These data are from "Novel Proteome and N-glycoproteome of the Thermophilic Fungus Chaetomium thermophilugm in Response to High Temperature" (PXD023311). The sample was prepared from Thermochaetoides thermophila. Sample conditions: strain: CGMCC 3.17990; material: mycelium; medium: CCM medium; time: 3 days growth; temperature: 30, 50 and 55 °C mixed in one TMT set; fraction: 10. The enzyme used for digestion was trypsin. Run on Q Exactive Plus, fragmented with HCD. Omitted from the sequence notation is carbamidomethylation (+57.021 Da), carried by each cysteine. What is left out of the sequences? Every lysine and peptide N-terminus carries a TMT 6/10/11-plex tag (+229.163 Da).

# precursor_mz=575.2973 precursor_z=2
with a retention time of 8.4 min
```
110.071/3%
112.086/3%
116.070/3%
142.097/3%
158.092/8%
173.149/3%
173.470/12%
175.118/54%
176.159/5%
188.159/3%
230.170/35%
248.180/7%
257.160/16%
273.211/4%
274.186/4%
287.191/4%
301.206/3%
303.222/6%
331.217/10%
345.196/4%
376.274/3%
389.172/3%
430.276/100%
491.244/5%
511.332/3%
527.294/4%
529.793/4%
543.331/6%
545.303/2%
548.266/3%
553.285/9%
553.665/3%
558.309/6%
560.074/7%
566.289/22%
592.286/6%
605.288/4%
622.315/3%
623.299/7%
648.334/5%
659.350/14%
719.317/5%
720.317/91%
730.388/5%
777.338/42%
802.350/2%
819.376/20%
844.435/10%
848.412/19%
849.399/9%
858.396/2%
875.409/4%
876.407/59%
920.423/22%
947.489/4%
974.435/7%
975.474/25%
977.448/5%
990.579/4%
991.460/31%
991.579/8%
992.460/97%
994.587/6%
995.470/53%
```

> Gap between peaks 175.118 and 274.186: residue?
The match is valine (V): gap 99.068, residue mass 99.068.

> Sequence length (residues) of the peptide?
Length: 9 residues.

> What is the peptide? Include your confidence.
TCGGDGVVR
Confidence: very high

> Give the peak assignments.
  112.086 imm R-NH3
  158.092 y1-NH3
  175.118 y1
  230.170 intact tag
  257.160 y2-NH3
  274.186 y2
  303.222 a1
  331.217 b1
  430.276 y4
  491.244 b2
  527.294 y5-H2O
  545.303 y5
  548.266 b3
  566.289 parent-H2O²⁺
  605.288 b4
  659.350 y7
  720.317 b5
  777.338 b6
  802.350 y8-NH3
  819.376 y8
  848.412 a7
  858.396 b7-H2O
  876.407 b7
  975.474 b8

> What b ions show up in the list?
b1, b2, b3, b4, b5, b6, b7 and b8.